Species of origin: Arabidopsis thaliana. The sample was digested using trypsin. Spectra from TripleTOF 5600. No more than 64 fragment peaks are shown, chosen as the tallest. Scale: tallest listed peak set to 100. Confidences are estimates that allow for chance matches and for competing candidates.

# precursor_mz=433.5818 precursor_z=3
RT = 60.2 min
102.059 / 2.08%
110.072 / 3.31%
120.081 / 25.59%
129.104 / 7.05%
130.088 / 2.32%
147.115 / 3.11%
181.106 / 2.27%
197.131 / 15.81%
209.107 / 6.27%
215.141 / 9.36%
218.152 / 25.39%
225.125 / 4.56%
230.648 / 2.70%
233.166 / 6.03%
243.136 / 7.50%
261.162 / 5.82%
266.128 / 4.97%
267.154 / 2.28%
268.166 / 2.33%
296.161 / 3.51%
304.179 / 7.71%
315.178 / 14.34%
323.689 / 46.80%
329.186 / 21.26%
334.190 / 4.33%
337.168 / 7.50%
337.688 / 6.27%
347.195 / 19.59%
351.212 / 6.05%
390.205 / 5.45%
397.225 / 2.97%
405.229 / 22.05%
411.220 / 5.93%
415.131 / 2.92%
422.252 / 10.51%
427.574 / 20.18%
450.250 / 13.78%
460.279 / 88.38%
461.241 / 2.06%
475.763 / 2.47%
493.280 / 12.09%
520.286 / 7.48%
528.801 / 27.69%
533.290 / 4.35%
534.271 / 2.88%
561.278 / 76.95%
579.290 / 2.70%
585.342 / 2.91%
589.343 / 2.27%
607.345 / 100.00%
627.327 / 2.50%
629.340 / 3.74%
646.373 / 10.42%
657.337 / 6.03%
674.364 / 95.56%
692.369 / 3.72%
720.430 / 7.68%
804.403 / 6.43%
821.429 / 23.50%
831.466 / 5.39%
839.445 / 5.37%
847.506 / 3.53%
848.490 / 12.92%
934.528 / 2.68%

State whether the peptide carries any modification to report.
No, nothing to report.

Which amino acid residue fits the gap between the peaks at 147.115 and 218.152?
The gap is 71.037, which matches alanine (A), residue mass 71.037.

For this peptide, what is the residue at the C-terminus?
Lysine [K].

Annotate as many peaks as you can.
147.115	y1+
218.152	y2+
347.195	y3+
460.279	y4+
230.648	y4++
607.345	y5+
304.179	y5++
720.430	y6+
848.490	y7+
493.280	y8++
528.801	y9++
585.342	y10++
243.136	b2+
579.290	b5+
692.369	b6+
839.445	b7+
129.104	y1-H2O+
130.088	y1-NH3+
329.186	y3-H2O+
589.343	y5-H2O+
831.466	y7-NH3+
520.286	y9-NH3++
225.125	b2-H2O+
296.161	b3-H2O+
561.278	b5-H2O+
674.364	b6-H2O+
337.688	b6-H2O++
821.429	b7-H2O+
411.220	b7-H2O++
934.528	b8-H2O+
215.141	a2+
427.574	prec-H2O+++
233.166	int. IF-CO
261.162	int. IF
266.128	int. HQ
390.205	int. FLE
450.250	int. LAHQ
461.241	int. FLEA
110.072	H immonium
120.081	F immonium

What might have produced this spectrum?
ELAHQIFLEAK
P(correct): 99%

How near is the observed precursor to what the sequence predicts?
Theoretical m/z 433.5750; mass error +15.8 ppm.

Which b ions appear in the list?
b2, b5, b6 and b7.

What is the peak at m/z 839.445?
m/z 839.445 corresponds to b7+, i.e. the first 7 residues (ELAHQIF), charge 1+.

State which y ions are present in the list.
y1, y2, y3, y4, y5, y6, y7, y8, y9 and y10.